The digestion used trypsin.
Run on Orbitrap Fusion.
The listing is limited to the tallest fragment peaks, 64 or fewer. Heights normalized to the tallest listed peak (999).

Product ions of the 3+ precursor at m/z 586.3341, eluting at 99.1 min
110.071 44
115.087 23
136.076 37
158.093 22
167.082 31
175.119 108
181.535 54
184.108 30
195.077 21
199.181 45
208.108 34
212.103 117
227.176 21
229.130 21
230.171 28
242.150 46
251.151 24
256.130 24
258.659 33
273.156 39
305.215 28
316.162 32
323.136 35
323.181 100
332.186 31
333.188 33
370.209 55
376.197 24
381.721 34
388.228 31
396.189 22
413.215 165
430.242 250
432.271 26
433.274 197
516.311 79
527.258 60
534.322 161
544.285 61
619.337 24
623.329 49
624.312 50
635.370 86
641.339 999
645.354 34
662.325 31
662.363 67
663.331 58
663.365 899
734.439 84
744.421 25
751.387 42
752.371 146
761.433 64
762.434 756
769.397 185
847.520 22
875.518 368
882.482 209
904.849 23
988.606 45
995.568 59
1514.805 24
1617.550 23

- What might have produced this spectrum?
  [TMTpro]-QTEVLLQPNPSAR
Probability: 0.99

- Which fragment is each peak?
  y1-NH3 (158.093), y1 (175.119), PN-CO internal (184.108), LL-CO internal (199.181), PN internal (212.103), LL internal (227.176), y2-NH3 (229.130), LQ internal (242.150), PSA internal (256.130), cleaved tag (305.215), y3-NH3 (316.162), y3 (333.188), y7-H2O 2+ (376.197), PNPS internal (396.189), y4-NH3 (413.215), y4 (430.242), b1 (433.274), b2-H2O (516.311), y5-NH3 (527.258), b2 (534.322), y5 (544.285), y6-H2O (623.329), y6-NH3 (624.312), a3 (635.370), y6 (641.339), b3-H2O (645.354), b3 (663.365), a4 (734.439), b4-H2O (744.421), y7-H2O (751.387), y7-NH3 (752.371), b4 (762.434), y7 (769.397), a5 (847.520), b5 (875.518), y8 (882.482), b6 (988.606), y9 (995.568)

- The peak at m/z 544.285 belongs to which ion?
  m/z 544.285 is due to y5, that is, the last 5 residues (NPSAR), charge 1+.